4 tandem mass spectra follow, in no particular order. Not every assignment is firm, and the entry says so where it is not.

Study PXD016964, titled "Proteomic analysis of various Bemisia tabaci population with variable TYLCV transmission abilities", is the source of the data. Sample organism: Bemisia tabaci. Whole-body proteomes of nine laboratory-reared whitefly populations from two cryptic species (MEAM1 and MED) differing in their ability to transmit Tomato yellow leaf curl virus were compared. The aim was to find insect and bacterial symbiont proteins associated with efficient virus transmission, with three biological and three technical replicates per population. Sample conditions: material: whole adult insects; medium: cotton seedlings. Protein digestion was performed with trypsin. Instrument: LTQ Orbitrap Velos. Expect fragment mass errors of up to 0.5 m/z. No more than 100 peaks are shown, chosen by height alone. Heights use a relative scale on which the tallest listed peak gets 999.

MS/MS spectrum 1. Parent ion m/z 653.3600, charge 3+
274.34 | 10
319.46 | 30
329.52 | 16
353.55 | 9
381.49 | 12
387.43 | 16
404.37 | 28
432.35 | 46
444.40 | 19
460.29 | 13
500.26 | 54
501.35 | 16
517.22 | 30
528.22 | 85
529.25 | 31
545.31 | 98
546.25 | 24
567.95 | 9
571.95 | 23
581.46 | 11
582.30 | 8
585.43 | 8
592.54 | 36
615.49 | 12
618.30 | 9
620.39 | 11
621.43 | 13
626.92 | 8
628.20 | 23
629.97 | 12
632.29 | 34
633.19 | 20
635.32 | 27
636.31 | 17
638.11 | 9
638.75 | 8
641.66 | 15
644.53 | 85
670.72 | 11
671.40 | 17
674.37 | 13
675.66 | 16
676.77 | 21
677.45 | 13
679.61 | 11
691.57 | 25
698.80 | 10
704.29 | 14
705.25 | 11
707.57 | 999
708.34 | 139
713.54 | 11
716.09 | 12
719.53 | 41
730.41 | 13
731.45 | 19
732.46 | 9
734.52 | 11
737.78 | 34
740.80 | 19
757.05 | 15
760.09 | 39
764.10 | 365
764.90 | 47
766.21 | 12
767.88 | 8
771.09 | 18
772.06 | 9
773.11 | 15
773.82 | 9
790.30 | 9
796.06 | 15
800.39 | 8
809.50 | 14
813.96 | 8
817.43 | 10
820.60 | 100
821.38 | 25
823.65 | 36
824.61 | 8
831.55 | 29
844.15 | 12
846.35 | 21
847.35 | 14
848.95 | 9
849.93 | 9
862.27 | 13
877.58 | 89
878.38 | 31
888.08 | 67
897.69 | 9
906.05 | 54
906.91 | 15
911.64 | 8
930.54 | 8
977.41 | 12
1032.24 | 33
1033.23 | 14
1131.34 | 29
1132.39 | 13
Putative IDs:
* FGNLIPIEAVGNRPTTMK: 75%
Fragment matches:
| m/z | ion |
|---|---|
| 432.35 | b4 |
| 528.22 | b10 2+ |
| 545.31 | b5 |
| 546.25 | b5 13C |
| 691.57 | b13 2+ |
| 707.57 | y13 2+ |
| 764.10 | y14 2+ |
| 820.60 | y15 2+ |
| 877.58 | y16 2+ |
| 906.05 | y17 2+ |

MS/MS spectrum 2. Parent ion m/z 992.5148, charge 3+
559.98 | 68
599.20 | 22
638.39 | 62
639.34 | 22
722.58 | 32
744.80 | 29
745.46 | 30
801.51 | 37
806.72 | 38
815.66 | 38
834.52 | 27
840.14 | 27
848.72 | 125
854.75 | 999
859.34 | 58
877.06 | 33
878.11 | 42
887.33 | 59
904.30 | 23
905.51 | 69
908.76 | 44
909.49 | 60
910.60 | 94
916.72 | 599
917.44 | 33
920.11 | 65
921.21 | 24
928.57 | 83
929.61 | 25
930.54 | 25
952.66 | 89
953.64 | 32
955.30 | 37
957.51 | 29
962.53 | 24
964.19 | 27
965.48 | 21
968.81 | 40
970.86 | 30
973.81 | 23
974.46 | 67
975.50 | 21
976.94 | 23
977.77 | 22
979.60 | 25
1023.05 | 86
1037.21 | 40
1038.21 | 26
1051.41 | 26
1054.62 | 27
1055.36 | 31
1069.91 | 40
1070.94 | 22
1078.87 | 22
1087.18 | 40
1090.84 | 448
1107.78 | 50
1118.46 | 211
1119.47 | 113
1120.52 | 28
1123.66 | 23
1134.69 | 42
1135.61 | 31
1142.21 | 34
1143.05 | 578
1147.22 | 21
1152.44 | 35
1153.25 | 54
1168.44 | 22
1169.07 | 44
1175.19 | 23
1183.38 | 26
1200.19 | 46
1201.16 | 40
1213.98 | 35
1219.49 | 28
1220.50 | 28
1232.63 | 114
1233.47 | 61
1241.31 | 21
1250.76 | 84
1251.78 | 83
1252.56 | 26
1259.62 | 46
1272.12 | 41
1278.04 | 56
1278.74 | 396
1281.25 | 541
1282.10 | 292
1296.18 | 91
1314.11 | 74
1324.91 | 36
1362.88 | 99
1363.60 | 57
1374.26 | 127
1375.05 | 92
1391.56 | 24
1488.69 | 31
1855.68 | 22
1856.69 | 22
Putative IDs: no reliable match

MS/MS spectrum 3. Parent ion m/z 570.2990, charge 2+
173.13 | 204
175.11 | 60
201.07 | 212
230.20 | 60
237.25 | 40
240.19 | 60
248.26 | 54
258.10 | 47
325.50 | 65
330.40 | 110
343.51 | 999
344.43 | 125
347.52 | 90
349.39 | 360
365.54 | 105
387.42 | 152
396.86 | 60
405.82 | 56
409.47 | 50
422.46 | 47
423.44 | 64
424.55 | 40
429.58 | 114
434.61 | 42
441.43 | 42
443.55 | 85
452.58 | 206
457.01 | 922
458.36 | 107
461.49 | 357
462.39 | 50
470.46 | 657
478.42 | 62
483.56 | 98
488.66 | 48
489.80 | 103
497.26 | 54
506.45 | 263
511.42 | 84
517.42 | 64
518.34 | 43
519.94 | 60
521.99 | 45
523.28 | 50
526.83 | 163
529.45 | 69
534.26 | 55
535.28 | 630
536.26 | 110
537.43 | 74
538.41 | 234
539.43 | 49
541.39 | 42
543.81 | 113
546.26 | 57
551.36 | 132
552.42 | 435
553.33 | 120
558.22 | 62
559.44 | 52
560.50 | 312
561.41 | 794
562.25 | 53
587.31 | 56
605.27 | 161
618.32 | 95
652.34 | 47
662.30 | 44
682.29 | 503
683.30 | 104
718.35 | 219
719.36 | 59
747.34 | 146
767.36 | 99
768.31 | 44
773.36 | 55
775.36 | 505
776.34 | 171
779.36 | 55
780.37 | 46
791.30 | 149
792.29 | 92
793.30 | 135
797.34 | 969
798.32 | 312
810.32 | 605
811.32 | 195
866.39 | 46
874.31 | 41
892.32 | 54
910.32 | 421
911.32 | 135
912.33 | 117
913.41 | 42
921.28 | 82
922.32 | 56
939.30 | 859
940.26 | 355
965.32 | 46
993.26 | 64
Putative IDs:
* KVHGPYDPAR: 70%
Fragment matches:
| m/z | ion |
|---|---|
| 175.11 | y1 |
| 457.01 | y8 2+ |
| 458.36 | y4 |
| 506.45 | y9 2+ |
| 561.41 | prec-H2O 2+ |
| 682.29 | b6 |
| 683.30 | b6 13C |
| 718.35 | y6 |
| 719.36 | y6 13C |
| 775.36 | y7 |
| 776.34 | y7 13C |
| 779.36 | b7-H2O |
| 797.34 | b7 |
| 798.32 | b7 13C |

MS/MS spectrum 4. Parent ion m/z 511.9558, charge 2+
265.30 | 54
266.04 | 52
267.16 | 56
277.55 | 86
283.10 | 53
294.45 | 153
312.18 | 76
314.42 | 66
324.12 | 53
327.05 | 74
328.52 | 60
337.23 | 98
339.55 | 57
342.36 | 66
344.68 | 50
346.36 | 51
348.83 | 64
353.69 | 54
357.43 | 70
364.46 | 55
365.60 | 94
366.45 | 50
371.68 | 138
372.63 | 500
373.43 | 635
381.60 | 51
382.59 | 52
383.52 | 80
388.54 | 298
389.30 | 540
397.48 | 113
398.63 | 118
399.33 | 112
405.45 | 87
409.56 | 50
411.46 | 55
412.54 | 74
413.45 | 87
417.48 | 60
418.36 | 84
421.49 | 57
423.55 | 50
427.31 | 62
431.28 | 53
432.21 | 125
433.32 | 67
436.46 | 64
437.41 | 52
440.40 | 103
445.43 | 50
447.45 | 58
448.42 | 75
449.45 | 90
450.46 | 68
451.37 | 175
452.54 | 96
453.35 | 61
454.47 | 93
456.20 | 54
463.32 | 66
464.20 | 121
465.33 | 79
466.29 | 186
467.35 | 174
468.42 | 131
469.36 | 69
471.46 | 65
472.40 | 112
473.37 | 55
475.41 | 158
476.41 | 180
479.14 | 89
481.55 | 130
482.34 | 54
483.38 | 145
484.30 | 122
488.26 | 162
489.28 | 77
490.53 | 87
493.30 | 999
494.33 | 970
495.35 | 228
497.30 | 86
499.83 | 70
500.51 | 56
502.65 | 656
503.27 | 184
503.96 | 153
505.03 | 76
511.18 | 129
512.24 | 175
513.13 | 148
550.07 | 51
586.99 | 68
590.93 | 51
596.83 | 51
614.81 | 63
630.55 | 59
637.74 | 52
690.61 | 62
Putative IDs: no peptide assigned